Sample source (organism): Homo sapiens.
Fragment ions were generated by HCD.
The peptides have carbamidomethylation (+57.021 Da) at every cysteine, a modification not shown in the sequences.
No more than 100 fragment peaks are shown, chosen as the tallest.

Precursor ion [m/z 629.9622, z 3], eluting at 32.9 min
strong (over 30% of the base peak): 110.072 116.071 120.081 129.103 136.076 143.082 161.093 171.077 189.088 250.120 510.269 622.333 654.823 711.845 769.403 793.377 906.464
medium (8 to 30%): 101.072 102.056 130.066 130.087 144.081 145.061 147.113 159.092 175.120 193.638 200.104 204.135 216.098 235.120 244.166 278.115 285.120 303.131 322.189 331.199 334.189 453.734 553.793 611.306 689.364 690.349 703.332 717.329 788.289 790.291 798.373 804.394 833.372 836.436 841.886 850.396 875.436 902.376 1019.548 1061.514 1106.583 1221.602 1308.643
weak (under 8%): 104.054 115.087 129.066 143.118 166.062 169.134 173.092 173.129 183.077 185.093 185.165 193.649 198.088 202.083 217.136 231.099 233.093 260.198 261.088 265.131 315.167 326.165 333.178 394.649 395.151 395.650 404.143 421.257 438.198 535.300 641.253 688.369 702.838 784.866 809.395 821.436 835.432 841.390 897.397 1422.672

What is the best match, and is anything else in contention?
STNYNSDSLHFSNVFR - 0.99

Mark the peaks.
ion	m/z
y1	175.120
y2	322.189
y3	421.257
y4	535.300
y5	622.333
y6	769.403
y7	906.464
y7^2	453.734
y8	1019.548
y9	1106.583
y9^2	553.793
y10	1221.602
y10^2	611.306
y11	1308.643
y11^2	654.823
y12	1422.672
y12^2	711.845
y13^2	793.377
y14^2	850.396
b2	189.088
b3	303.131
y12-H2O^2	702.838
y12-NH3^2	703.332
y13-NH3^2	784.866
y14-H2O^2	841.390
y14-NH3^2	841.886
b2-H2O	171.077
b3-H2O	285.120
a2	161.093
int(TN-H2O)	198.088
int(NS)	202.083
int(TN)	216.098
int(NY-CO)	250.120
int(NY)	278.115
int(NSDS)	404.143
H immonium	110.072
F immonium	120.081
Y immonium	136.076
Further peaks fit a co-eluting peptide: AQWANPFDPSK (2+, m/z 630.81): y1 147.113, b2 200.104, y3 331.199, y6 690.349, y7 804.394, y9 1061.514